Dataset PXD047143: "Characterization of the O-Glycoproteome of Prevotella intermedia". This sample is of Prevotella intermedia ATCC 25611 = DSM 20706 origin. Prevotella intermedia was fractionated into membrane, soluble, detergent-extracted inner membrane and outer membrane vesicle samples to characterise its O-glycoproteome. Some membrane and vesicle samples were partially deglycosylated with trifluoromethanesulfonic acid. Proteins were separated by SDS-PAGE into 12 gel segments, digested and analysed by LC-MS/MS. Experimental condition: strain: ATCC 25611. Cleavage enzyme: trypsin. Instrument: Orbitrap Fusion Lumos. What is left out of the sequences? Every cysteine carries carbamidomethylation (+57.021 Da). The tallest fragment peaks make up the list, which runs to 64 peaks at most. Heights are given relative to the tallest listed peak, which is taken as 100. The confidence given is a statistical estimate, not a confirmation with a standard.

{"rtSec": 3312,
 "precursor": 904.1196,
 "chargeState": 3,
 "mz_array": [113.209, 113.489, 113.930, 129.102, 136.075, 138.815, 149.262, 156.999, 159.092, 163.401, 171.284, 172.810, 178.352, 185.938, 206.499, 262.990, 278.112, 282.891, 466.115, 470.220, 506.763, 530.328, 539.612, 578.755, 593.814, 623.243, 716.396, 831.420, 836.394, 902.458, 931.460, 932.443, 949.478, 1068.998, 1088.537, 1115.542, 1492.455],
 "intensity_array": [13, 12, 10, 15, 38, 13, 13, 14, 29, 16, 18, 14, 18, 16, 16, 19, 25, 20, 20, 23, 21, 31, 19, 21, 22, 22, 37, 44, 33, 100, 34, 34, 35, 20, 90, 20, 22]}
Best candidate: QVEQDHVIPSVYNLWADADLLER [highly likely, 90%]
Modifications: none
Theoretical neutral mass: 2709.3398 Da
Explained intensity: 57%
Measured neutral mass: 2709.337 Da
Residues the ladder does not order: Q1-V7, P9-L14, A18-D19, L20-R23
Ions assigned: y8 at 902.458; y9 at 1088.537; y7 at 831.420; imm Y at 136.075; y6 at 716.396; b8 at 949.478; b8-H2O at 931.460; b8-NH3 at 932.443; b7 at 836.394; y4 at 530.328; imm W at 159.092; int. YN at 278.112; b10-H2O at 1115.542